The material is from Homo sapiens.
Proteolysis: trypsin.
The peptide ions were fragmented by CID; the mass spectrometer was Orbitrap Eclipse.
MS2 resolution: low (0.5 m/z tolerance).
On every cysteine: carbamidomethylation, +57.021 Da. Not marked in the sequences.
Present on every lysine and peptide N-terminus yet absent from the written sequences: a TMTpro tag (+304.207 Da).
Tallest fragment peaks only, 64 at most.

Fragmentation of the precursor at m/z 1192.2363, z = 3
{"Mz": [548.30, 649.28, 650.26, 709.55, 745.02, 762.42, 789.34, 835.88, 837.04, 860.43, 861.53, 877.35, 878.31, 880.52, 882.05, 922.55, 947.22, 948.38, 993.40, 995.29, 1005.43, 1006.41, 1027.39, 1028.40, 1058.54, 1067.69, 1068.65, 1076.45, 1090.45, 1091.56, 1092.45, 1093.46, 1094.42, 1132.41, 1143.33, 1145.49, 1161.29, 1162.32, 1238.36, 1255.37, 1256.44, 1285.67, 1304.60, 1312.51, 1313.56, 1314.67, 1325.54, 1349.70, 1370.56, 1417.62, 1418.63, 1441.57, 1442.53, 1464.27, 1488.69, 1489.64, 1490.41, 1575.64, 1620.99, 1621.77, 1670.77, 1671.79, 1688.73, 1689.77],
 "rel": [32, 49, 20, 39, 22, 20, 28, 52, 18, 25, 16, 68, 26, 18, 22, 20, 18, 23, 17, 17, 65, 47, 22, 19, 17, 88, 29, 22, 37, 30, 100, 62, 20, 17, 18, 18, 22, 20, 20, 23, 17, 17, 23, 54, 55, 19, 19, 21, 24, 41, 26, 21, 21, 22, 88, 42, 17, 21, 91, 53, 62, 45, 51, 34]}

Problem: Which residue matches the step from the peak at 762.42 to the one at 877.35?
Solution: The difference is 114.93, which corresponds to aspartate (D), residue mass 115.03.

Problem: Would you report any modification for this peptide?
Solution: No modification to report.

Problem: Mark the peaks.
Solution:
- 548.30: y4
- 649.28: y5
- 762.42: y6
- 877.35: y7
- 948.38: y8
- 1005.43: y9
- 1092.45: y10
- 1255.37: y11
- 1312.51: y12
- 1441.57: y13
- 789.34: b4
- 860.43: b5
- 1090.45: b7
- 1304.60: b9
- 1417.62: b10
- 1488.69: b11
- 1575.64: b12
- 1688.73: b13
- 880.52: b14++
- 1067.69: b17++
- 1132.41: b18++
- 1285.67: b21++
- 1349.70: b23++
- 1620.99: b28++
- 1670.77: b13-H2O
- 1058.54: b17-H2O++
- 650.26: y5 13C
- 861.53: b5 13C
- 878.31: y7 13C
- 1006.41: y9 13C
- 1091.56: b7 13C
- 1093.46: y10 13C
- 1256.44: y11 13C
- 1418.63: b10 13C
- 1442.53: y13 13C
- 1489.64: b11 13C
- 1671.79: b13-H2O 13C
- 1689.77: b13 13C

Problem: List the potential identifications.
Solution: ELELADDVDLASIAENMEGYSGADITNVCR
Confidence: 0.99
Next best: n/a

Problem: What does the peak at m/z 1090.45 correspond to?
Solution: At m/z 1090.45 the ion is b7, which denotes the first 7 residues (ELELADD), charge 1+.